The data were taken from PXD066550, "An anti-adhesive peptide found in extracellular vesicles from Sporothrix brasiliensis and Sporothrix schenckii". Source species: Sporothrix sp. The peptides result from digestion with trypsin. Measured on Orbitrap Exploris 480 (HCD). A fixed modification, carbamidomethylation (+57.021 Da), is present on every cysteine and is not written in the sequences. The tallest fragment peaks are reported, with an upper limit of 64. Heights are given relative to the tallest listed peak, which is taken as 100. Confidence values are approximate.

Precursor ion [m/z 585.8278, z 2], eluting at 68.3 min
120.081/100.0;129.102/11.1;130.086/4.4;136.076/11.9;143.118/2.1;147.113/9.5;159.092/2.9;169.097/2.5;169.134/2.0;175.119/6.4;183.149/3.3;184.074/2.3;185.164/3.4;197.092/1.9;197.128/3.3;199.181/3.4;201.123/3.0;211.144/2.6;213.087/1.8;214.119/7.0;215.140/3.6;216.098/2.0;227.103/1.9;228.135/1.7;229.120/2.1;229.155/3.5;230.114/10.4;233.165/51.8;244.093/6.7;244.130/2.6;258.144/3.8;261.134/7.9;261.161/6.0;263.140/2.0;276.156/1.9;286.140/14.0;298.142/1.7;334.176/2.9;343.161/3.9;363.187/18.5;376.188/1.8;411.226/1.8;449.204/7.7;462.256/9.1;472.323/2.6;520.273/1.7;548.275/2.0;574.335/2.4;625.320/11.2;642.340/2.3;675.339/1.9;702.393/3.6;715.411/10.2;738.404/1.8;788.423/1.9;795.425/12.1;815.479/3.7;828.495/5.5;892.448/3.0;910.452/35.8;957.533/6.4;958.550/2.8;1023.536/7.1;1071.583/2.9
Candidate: VNEIQDLIAR
Confidence in the match: 90%
Next best: none found
Elemental formula: C50H87N15O17 | Theoretical neutral mass: 1169.6404 Da | Error: +0.5 ppm | Bonds covered: 6 of 9 | Protein match: PH domain-containing protein (SEUCBS140593_004913, A0ABP0BSW4) | Order taken from the database: Q5-D6, L7-A9
Assignments: y1 = 175.119 | b2-NH3 = 197.092 | b2 = 214.119 | b3 = 343.161 | y4 = 472.323 | y6 = 715.411 | y7 = 828.495 | y8 = 957.533 | y9 = 1071.583